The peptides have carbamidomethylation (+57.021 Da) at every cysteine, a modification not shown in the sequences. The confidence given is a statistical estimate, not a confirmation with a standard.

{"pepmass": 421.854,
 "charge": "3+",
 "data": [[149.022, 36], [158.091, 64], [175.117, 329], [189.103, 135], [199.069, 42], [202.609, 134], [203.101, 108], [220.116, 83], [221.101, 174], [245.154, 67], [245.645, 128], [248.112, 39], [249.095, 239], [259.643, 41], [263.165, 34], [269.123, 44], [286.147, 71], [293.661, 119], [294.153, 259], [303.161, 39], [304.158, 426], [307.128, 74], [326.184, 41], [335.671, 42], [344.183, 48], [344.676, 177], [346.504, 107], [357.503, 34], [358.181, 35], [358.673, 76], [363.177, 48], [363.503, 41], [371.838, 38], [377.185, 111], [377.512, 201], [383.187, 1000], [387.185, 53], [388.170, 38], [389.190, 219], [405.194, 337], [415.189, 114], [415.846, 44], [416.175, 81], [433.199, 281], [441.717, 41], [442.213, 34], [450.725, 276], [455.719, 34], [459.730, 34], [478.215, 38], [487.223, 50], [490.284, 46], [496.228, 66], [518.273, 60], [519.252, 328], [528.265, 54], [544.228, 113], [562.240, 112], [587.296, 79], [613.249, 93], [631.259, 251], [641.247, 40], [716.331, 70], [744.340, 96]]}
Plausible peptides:
  QHRLS[+79.9663]EEER (0.99)
Theoretical neutral mass: 1262.5405 Da
Bond coverage: 4 of 8
Protein: Splicing factor YJU2 (YJU2, Q9BW85)
Residues: 175-183
Species: Homo sapiens
Precursor neutral mass: 1262.540 Da
Order not fixed by the main ion series: Q1-S5
Peaks accounted for: 158.091 y1-17 | 175.117 y1 | 202.609 b3-18^2 | 203.101 b3-17^2 | 248.112 b2-18 | 249.095 b2-17 | 259.643 b4-17^2 | 286.147 y2-18 | 304.158 y2 | 389.190 prec-98^3 | 405.194 b3-17 | 415.189 y3-18 | 415.846 prec-18^3 | 416.175 b6^2 | 433.199 y3 | 450.725 y7-98^2 | 496.228 b8-98^2 | 518.273 b4-17 | 519.252 y8-98^2 | 544.228 y4-18 | 562.240 y4 | 631.259 y5-98 | 744.340 y6-98

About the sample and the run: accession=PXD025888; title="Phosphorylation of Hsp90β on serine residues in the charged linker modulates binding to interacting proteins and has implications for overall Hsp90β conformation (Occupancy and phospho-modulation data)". Sample organism: Homo sapiens. Acquisition instrument: Orbitrap Fusion.